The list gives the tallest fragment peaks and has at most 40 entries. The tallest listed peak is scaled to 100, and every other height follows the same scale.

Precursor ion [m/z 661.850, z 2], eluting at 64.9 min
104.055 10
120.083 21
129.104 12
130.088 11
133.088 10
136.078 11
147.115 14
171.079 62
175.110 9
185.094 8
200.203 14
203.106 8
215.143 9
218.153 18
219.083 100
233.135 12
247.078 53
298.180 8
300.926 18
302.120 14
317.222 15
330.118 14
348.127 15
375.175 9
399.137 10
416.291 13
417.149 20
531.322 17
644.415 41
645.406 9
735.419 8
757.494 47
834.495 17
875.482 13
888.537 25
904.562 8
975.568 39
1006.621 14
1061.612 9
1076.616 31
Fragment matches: 147.115 y1+, 218.153 y2+, 317.222 y3+, 416.291 y4+, 531.322 y5+, 757.494 y7+, 888.537 y8+, 975.568 y9+, 1076.616 y10+, 247.078 b2+, 348.127 b3+, 129.104 y1-H2O+, 130.088 y1-NH3+, 330.118 b3-H2O+, 417.149 b4-H2O+, 219.083 a2+, 104.055 imm M
Candidate: DMTSMLLDVVAK
Reliability: 99%
Other contenders: -
PTMs: none
Matched intensity: 57%
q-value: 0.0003
Observed mass: 1321.685 Da
Order not shown by the fragments: D1-M2

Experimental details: Recorded for this sample: material: bacterial cells; medium: meat simulation medium; time: exponential growth phase. The digesting enzyme was trypsin. Mass spectrometer: Q Exactive HF-X. Fragmentation method: HCD.